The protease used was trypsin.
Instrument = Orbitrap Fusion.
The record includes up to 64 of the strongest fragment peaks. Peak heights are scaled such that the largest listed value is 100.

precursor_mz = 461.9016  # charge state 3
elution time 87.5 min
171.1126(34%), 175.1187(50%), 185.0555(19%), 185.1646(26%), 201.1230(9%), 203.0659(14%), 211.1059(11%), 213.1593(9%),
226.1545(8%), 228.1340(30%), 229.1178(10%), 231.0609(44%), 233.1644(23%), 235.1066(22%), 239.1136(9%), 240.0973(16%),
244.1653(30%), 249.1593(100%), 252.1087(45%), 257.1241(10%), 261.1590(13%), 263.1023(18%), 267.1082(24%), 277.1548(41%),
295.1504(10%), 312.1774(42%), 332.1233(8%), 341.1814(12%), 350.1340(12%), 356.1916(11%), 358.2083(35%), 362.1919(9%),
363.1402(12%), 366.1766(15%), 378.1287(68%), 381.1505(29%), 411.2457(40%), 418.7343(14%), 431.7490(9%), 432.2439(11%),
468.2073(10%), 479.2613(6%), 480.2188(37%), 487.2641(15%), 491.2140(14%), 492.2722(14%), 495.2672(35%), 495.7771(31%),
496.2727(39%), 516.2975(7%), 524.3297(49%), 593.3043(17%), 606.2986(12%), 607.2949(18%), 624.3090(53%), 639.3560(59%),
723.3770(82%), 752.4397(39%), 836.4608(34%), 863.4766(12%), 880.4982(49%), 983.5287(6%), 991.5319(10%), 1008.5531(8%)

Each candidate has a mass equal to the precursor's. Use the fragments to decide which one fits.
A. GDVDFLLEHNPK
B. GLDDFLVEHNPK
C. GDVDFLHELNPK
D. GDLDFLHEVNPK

B (GLDDFLVEHNPK). The number of matched b and y ions is 4 for A, 12 for B, 2 for C and 8 for D.

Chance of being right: 0.99
Peak identities: y2 244.1653 | y3 358.2083 | y4 495.2672 | y5 624.3090 | y6 723.3770 | y6(2+) 362.1919 | y7 836.4608 | y7(2+) 418.7343 | y8 983.5287 | y8(2+) 492.2722 | y10(2+) 607.2949 | b2 171.1126 | y2-H2O 226.1545 | y3-NH3 341.1814 | y5-H2O 606.2986 | internal EHN-H2O 363.1402 | internal VEH 366.1766 | internal DDF 378.1287 | internal EHN 381.1505 | internal LVEH 479.2613 | internal VEHN 480.2188 | internal LDDF 491.2140
Likely interfering peptide: YLVQQLDLVHR (3+, m/z 461.93): y1 175.1187 | b2 277.1548 | y2 312.1774 | y3 411.2457 | y4 524.3297 | y5 639.3560 | y6 752.4397 | y7 880.4982 | y8 1008.5531